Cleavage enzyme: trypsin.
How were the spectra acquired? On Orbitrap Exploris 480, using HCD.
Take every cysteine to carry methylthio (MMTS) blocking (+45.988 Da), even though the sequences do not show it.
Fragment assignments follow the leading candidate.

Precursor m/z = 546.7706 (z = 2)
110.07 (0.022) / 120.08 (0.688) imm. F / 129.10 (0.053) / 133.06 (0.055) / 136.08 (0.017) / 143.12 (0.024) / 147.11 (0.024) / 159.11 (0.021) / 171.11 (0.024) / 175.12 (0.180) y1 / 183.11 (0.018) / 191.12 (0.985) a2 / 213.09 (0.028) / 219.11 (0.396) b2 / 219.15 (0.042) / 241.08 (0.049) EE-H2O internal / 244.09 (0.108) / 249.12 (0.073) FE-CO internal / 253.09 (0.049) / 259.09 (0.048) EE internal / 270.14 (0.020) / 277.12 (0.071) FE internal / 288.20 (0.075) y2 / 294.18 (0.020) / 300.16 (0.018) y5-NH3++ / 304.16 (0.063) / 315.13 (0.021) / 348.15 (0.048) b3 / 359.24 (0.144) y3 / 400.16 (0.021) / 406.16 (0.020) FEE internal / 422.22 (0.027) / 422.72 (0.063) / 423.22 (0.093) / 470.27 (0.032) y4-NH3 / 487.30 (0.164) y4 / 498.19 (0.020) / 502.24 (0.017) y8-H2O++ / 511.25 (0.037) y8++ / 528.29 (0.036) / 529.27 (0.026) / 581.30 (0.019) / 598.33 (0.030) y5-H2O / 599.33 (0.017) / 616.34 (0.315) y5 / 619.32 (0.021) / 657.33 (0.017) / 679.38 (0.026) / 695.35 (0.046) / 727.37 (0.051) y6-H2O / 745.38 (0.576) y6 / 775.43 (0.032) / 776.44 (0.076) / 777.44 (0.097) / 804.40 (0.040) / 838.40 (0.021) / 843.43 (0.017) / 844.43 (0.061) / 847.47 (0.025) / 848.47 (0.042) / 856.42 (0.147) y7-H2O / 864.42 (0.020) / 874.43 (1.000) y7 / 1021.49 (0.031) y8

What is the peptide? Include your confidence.
AFEEEQALR [confident, 99%]

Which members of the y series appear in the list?
y1, y2, y3, y4, y5, y6, y7 and y8.

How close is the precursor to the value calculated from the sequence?
The error is +1.7 ppm relative to the theoretical m/z of 546.7696.

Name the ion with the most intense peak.
What appears at m/z 874.43 is y7, namely the last 7 residues (EEEQALR), charge 1+.